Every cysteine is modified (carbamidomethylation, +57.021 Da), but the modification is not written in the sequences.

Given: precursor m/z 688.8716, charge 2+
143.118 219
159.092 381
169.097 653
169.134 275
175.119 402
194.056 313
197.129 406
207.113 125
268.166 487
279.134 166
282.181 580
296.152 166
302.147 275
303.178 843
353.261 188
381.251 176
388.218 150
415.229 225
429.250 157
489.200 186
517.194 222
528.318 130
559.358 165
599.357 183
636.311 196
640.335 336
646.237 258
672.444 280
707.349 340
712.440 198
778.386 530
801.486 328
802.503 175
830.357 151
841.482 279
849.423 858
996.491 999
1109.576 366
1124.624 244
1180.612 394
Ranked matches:
* VPALFAAAAFDQR (prob. 0.99)
Modified residues: none
Chemical formula: C64H97N17O17
Error: +2.8 ppm
Bonds covered: 9 of 12
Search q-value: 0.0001
Neutral mass: 1375.729 Da
Matched peaks: y1 (175.119) | y2 (303.178) | y5 (636.311) | y6 (707.349) | y7 (778.386) | y8 (849.423) | y9 (996.491) | y10 (1109.576) | y11 (1180.612) | b2 (197.129) | b3 (268.166) | b4 (381.251) | b5 (528.318) | b6 (599.357) | a2 (169.134) | int(PA) (169.097) | int(PAL) (282.181) | int(PALF) (429.250)

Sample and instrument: The sample analysed here came from Bombyx mori. Conditions of this sample: material: whole animal; time: egg, freshly laid (white); stage: egg. Digested with trypsin. Spectra from Orbitrap Exploris 480, fragmentation method HCD.